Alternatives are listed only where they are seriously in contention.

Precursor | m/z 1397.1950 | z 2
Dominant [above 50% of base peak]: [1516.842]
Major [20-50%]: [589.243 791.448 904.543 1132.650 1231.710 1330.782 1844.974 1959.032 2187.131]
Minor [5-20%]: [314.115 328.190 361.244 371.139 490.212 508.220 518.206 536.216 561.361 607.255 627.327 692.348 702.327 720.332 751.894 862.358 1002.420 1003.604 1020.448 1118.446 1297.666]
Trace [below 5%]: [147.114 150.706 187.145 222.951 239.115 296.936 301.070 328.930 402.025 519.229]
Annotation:
- y1, 147.114
- b3-H2O, 314.115
- y3, 361.244
- b4-H2O, 371.139
- a5, 508.220
- b5-H2O, 518.206
- b5, 536.216
- y5, 561.361
- b6-H2O, 589.243
- b6, 607.255
- b7-H2O, 702.327
- b7, 720.332
- y7, 791.448
- y8, 904.543
- b10-H2O, 1002.420
- y9, 1003.604
- b10, 1020.448
- b11-NH3, 1118.446
- y10, 1132.650
- y11, 1231.710
- y12, 1330.782
- y14, 1516.842
- y18, 1844.974
- y19, 1959.032
- y21, 2187.131
Possible sequences:
#1 EAMGFALDNADAAGEVVEVLTESLTLK	99%
Modified residues: none | Elemental formula: C121H197N29O44S | Theoretical neutral mass: 2792.3790 Da | Precursor error: -1.3 ppm | Bond coverage: 16 of 26 | Measured neutral mass: 2792.375 Da | Residues whose order the peaks leave open: E1-F5, D11-A13, G14-E15, T21-E22, S23-L24, T25-L26

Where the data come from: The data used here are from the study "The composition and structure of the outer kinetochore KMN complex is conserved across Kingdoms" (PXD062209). The biological material was derived from Arabidopsis thaliana. Experimental condition: material: cell suspension culture; extract: GSrhino affinity purification, on-bead digest. Digested with trypsin. Instrument of acquisition: Q Exactive.